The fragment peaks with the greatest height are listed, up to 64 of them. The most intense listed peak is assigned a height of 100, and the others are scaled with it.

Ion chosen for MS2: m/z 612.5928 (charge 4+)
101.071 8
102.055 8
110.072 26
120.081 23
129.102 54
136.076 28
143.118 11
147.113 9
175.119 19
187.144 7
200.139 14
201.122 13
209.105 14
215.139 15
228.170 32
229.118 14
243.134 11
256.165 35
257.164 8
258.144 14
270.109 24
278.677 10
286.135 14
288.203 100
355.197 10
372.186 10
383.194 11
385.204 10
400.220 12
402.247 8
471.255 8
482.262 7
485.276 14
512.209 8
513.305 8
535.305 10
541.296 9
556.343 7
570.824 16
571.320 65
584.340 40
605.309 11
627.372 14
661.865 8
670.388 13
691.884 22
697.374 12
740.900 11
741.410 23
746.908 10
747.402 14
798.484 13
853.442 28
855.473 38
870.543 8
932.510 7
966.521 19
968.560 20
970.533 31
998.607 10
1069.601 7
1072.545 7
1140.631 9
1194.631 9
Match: AKD[Carbamidomethyl]IVPGDIVEIAVGDKVPADIR (uncertain); AK[Carbamidomethyl]DIVPGDIVEIAVGDKVPADIR (outside chance); [Carbamidomethyl]-AKDIVPGDIVEIAVGDKVPADIR (outside chance)
Localization is not certain.
Interpreted peaks, assuming the first: 102.06 Imm-E; 175.12 y1; 200.14 b2; 201.12 int(DI-CO); 215.14 int(EI-CO); 228.17 int(KV); 229.12 int(DI); 243.13 int(EI); 270.11 int(PGD); 288.20 y2; 372.19 b3; 383.19 int(PGDI); 400.22 int(VGDK); 482.26 int(D[Carbamidomethyl]IVP); 485.28 b4; 513.31 int(KD[Carbamidomethyl]IV); 535.31 y10²⁺; 556.34 a5; 570.82 y11²⁺; 571.32 y5; 584.34 b5; 627.37 y12²⁺; 670.39 y6; 691.88 y13²⁺; 741.41 y14²⁺; 798.48 y7; 853.44 b8; 855.47 y16²⁺; 932.51 y18²⁺; 966.52 b9; 970.53 y9; 1069.60 y10; 1140.63 y11; 1194.63 b11

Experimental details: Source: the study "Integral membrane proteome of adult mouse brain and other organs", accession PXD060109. Derived from Mus musculus. The protein sample was treated with trypsin for digestion.